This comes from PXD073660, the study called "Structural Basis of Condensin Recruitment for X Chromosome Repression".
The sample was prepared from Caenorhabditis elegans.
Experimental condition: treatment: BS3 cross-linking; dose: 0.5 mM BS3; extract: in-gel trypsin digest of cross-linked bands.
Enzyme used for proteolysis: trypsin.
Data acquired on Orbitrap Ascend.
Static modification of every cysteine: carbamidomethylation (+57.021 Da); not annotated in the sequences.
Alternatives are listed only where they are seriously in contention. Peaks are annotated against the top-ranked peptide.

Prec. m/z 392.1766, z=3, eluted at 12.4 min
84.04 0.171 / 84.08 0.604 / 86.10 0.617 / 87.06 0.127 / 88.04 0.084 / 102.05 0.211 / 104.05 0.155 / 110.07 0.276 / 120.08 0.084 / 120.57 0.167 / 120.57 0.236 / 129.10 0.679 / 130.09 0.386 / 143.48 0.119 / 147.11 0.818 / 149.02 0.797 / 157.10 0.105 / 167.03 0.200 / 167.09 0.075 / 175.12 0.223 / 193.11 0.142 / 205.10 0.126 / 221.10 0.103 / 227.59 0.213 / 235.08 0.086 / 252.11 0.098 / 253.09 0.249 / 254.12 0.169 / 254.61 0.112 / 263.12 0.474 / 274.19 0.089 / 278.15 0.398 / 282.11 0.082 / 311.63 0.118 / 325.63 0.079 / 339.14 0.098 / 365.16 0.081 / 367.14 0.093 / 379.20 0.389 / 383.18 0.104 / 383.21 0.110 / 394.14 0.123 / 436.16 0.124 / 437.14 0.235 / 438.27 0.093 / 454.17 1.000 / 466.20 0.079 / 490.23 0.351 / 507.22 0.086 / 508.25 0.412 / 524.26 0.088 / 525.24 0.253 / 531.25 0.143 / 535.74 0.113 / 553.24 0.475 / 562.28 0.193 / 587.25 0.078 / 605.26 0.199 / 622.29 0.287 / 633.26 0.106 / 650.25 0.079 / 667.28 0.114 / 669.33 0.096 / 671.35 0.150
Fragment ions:
147.11: y1
278.15: y2
379.20: y3
508.25: y4
622.29: y5
339.14: b3
454.17: b4
227.59: b4++
553.24: b5
667.28: b6
129.10: y1-H2O
130.09: y1-NH3
490.23: y4-H2O
605.26: y5-NH3
535.74: y9-NH3++
436.16: b4-H2O
437.14: b4-NH3
650.25: b6-NH3
325.63: b6-NH3++
525.24: a5
252.11: NH internal
253.09: HD internal
367.14: NHD internal
466.20: NHDV internal
84.04: immonium E-H2O
84.08: immonium K-NH3
87.06: immonium N
88.04: immonium D
102.05: immonium E
104.05: immonium M
110.07: immonium H
Call: SNHDVNETMK
Estimated probability: 99%
PTMs: none | Formula: C46H75N15O19S | Calculated mass: 1173.5084 Da | Matched intensity: 61% | Backbone bonds with an ion: 7 of 9 | Taxon: Caenorhabditis elegans | Residues whose order the peaks leave open: S1-H3